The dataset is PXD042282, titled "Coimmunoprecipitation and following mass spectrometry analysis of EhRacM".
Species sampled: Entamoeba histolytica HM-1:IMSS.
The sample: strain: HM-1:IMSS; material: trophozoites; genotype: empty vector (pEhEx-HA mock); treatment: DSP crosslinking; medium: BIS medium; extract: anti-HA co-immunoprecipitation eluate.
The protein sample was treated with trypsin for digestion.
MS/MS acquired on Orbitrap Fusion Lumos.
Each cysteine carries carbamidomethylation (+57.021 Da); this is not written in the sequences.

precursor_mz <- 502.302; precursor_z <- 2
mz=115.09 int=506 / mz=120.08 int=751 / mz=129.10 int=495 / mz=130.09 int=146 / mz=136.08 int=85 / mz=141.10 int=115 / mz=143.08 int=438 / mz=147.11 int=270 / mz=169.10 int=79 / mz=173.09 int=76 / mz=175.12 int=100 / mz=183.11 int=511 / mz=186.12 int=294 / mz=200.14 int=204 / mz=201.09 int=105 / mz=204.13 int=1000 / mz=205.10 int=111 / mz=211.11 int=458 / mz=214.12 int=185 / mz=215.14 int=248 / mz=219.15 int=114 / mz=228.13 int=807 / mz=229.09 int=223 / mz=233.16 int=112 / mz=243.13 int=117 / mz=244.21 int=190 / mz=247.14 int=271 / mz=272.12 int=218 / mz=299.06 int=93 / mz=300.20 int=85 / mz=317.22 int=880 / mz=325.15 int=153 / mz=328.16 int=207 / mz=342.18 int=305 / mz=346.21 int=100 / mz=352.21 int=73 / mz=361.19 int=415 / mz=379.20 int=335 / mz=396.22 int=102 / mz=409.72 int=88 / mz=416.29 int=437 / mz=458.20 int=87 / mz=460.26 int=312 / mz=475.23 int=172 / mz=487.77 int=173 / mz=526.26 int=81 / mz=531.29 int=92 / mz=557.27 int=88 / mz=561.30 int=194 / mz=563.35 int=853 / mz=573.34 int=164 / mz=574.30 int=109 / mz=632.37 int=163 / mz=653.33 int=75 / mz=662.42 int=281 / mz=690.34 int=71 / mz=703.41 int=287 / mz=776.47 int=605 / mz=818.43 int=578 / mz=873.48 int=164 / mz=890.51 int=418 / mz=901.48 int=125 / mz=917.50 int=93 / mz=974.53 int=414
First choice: LNNVFVIGK
ID confidence: firm
Not ruled out: none found
Mods: none | Molecular formula: C47H78N12O12 | Intensity explained: 62% | Precursor neutral mass: 1002.589 Da | Order taken from the database: none
Assignments: y1 (147.11) | y2 (204.13) | y3 (317.22) | y4 (416.29) | y5 (563.35) | y6 (662.42) | y7 (776.47) | y8 (890.51) | b2 (228.13) | b3 (342.18) | y1-H2O (129.10) | y1-NH3 (130.09) | y2-H2O (186.12) | y8-NH3 (873.48) | b2-NH3 (211.11) | b3-NH3 (325.15) | a2 (200.14) | int(NV) (214.12) | int(VF-CO) (219.15) | int(NN) (229.09) | int(VF) (247.14) | int(NNV) (328.16) | int(VFV) (346.21) | int(NVF) (361.19) | int(NVFV) (460.26) | int(NNVF) (475.23) | Imm-F (120.08)